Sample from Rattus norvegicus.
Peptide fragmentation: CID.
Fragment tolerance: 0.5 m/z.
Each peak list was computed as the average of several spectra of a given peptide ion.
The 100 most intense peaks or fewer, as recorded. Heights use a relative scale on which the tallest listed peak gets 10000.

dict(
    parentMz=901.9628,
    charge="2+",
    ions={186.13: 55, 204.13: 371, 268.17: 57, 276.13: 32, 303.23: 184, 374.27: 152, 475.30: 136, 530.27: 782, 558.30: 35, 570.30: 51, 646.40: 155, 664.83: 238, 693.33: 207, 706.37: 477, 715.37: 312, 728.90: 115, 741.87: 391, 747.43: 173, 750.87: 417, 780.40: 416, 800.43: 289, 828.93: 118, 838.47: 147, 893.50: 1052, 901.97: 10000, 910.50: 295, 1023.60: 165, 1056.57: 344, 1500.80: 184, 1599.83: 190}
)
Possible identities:
1. Q(pyro)RFDHILYTGNTAVGK: 0.99
Modifications: cyclisation to pyroglutamate on Q1
Formula: C81H123N23O24
Calculated mass: 1801.9111 Da
Share of listed intensity explained: 34%
Species: Rattus norvegicus
Order not fixed by the main ion series: Q1-R2, F3-D4, H5-I6, G10-N11
Assigned peaks:
530.27	b4
706.37	b12-H2O^2
750.87	b13^2
780.40	b6
741.87	b13-H2O^2
204.13	y2
1056.57	b8
715.37	b12^2
910.50	y9
800.43	b14^2
664.83	b11^2
1599.83	b14
303.23	y3
1500.80	b13
747.43	y8
1023.60	y10
646.40	y7
374.27	y4
475.30	y5
828.93	b15^2
268.17	b2
186.13	y2-H2O
570.30	b9-H2O^2